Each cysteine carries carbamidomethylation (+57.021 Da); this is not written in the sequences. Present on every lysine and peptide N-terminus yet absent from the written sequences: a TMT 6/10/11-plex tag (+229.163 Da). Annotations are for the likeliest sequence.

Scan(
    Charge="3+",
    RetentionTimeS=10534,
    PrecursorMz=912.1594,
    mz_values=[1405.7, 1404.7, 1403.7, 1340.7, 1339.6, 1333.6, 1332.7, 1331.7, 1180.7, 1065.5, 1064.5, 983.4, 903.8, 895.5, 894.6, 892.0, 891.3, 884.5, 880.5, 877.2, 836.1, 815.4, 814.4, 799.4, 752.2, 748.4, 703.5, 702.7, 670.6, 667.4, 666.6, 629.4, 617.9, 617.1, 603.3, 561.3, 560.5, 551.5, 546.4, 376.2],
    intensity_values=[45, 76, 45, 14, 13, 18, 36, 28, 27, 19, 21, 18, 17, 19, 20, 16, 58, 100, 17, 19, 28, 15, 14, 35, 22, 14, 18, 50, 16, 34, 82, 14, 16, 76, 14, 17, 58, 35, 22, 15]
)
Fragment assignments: y1+ = 376.2; y3+ = 603.3; y7+ = 1064.5; y10+ = 1403.7; y10++ = 702.7; y11++ = 752.2; y13++ = 877.2; b4+ = 748.4; b7++ = 560.5; b8++ = 617.1; b9+ = 1331.7; b9++ = 666.6; b12++ = 836.1
Likeliest peptide: YQQVFSHIVPLEGQEM(+15.99)QVK, probability 99%
Calculated monoisotopic mass: 2733.4566 Da | Precursor mass error: -0.1 ppm | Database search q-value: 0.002 | Species: Mus musculus

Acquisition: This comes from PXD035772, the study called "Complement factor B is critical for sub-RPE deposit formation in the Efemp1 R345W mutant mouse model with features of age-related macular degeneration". Material from Mus musculus was analysed. enzyme=trypsin. Measured on Orbitrap Fusion Lumos (CID). Fragments were measured at unit resolution, so match them within 0.5 m/z.